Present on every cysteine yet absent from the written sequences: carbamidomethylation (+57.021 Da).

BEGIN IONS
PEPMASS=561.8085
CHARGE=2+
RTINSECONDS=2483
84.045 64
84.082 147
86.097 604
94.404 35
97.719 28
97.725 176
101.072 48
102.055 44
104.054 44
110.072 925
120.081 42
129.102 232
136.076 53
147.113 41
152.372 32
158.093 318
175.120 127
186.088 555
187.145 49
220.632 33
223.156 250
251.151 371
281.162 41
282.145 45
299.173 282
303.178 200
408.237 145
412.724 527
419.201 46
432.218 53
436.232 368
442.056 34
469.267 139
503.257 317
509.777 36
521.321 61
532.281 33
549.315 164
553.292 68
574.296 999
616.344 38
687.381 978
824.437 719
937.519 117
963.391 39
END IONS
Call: NALHLAAEAGR
ID confidence: firm
Alternatives: nothing close
Modifications: none; Chemical formula: C47H79N17O15; Calculated mass: 1121.5942 Da; Error: +7.4 ppm; Intensity explained: 88%; Cleavages seen: 8 of 10; From protein: Myotrophin (NEMVEDRAFT_v1g236771, A7RZ60); Location: 46-56; Taxon: Nematostella vectensis; Neutral mass: 1121.602 Da; Order not shown by the fragments: N1-A2, A9-G10
Annotation: 574.296 (y6) | 687.381 (y7) | 110.072 (Imm-H) | 824.437 (y8) | 86.097 (Imm-L/I) | 186.088 (b2) | 412.724 (y8^2) | 251.151 (internal LH) | 436.232 (b4) | 158.093 (a2) | 503.257 (y5) | 299.173 (b3) | 223.156 (internal LH-28) | 303.178 (y3) | 549.315 (b5) | 408.237 (a4) | 469.267 (y9^2) | 175.120 (y1) | 937.519 (y9) | 553.292 (precursor-17^2) | 84.045 (Imm-E-18) | 521.321 (a5) | 432.218 (y4) | 419.201 (b4-17) | 282.145 (b3-17) | 102.055 (Imm-E) | 281.162 (b3-18)

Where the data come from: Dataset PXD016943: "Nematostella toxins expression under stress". Organism: Nematostella vectensis. Recorded for this sample: material: whole polyps (3 females pooled); strain: North Carolina population; treatment: control (20 °C, normal conditions). Protease for the digest: trypsin. Instrument and fragmentation method: Q Exactive, HCD.